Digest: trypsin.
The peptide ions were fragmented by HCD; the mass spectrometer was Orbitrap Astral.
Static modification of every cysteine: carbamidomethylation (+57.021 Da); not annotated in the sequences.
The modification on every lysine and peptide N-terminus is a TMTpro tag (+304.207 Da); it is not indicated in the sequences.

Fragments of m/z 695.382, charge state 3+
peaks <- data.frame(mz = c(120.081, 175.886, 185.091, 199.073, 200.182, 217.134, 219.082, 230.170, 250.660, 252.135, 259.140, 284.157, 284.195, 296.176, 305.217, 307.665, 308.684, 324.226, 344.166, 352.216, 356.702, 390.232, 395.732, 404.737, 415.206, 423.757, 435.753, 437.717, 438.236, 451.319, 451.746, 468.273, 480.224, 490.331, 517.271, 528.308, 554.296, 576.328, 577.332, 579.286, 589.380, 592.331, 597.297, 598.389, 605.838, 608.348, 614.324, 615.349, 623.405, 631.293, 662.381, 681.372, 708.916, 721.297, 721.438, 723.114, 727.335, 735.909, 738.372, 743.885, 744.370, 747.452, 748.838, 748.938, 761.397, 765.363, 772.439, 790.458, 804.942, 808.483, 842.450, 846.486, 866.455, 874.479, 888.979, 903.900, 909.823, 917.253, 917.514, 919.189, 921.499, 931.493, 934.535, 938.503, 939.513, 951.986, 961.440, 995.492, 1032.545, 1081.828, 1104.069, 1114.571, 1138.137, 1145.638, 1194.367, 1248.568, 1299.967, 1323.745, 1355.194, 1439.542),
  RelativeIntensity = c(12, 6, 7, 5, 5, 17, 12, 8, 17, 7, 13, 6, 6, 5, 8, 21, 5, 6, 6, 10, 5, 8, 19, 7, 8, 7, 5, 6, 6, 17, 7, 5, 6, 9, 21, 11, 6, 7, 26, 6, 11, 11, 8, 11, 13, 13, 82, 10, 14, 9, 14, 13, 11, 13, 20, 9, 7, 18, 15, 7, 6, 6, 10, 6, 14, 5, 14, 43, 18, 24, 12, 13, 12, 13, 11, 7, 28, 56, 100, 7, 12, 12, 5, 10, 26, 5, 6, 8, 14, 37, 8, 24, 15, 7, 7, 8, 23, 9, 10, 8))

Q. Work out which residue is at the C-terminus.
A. Arginine, symbol R.

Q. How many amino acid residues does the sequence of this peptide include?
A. The peptide has 17 residues.

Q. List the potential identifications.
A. TTTLSMLTGLFPPTSGR
Conf.: 0.99

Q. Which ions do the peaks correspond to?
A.
mz,ion
120.081,immonium F
259.140,y5^2+
307.665,y6^2+
517.271,y5
597.297,y6-17
608.348,b3
614.324,y6
721.438,b4
744.370,y7-17
761.397,y7
790.458,b5-18
808.483,b5
874.479,y8
921.499,b6-18
931.493,y9
939.513,b6
1032.545,y10
1145.638,y11
1323.745,b10